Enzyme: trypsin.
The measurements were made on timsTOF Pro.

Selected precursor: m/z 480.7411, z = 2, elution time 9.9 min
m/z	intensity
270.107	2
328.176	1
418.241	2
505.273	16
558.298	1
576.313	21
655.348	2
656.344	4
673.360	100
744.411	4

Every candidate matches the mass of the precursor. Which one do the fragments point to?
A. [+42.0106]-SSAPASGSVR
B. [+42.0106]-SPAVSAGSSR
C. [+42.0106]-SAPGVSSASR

The answer is A. Count the b and y ions that match: 5 for A, 0 for B and 0 for C.

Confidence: confident
Interpreted peaks: b3-H2O = 270.107, y7-H2O(2+) = 328.176, y4 = 418.241, y5 = 505.273, y6-H2O = 558.298, y6 = 576.313, y7-H2O = 655.348, y7-NH3 = 656.344, y7 = 673.360, y8 = 744.411